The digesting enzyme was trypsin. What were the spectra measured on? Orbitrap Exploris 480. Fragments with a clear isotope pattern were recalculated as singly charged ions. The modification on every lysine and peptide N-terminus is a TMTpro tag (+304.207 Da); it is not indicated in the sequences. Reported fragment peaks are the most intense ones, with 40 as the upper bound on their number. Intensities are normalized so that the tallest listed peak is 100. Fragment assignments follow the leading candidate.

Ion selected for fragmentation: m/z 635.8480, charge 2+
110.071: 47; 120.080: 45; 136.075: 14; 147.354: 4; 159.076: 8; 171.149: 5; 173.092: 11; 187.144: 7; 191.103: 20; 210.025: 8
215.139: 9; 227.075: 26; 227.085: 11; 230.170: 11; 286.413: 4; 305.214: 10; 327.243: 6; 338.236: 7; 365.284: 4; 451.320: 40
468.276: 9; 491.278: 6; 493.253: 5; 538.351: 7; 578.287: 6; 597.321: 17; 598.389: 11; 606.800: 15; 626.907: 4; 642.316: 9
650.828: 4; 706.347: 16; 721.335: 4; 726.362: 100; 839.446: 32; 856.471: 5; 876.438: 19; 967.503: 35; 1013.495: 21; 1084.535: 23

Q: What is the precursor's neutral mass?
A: Take the m/z, subtract 1.00728, multiply what remains by 2, and you get 1269.681 Da.

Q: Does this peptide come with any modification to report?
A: None to report.

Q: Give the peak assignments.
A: 726.36 -> b3 | 967.50 -> b5 | 839.45 -> b4 | 191.10 -> y2 | 597.32 -> b2 | 136.08 -> immonium Y | 173.09 -> y2-H2O | 305.21 -> intact tag | 468.28 -> b1

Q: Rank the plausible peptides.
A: YEELQITA
Confidence in the match: confident, 99%
Alternative assignments: none

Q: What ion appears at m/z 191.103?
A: The peak at m/z 191.103 is the ion y2, which here means the last 2 residues (TA), charge 1+.

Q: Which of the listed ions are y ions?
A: y2.